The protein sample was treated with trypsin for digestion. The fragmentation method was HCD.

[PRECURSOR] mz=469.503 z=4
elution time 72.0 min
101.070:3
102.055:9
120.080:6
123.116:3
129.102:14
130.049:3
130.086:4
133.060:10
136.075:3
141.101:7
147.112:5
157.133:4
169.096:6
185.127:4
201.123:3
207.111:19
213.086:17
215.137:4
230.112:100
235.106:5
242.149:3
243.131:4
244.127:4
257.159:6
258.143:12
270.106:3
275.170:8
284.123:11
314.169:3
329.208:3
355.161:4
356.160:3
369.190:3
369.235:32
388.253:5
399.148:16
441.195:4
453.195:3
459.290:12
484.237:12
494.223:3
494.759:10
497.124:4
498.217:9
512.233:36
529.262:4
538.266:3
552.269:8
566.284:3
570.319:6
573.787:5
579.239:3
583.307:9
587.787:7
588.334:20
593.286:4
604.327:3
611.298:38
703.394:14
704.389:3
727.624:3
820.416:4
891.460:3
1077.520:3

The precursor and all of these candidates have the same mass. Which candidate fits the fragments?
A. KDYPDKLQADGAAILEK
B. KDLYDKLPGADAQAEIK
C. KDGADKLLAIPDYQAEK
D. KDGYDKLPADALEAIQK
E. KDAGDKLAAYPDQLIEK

Option D. Compare the matched b and y ions: 4 for A, 3 for B, 2 for C, 11 for D and 2 for E.

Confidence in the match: 0.99
Ions assigned: Q immonium = 101.07, E immonium = 102.06, y1-H2O = 129.10, y1-NH3 = 130.09, Y immonium = 136.08, y1 = 147.11, b2 = 244.13, y2-H2O = 257.16, y2-NH3 = 258.14, y2 = 275.17, b3-NH3 = 284.12, ALE internal = 314.17, PADA internal = 355.16, y3 = 388.25, y4 = 459.29, b9 2+ = 494.76, b10 2+ = 552.27, y5-H2O = 570.32, b5 = 579.24, b11 2+ = 587.79, y5 = 588.33, b7 = 820.42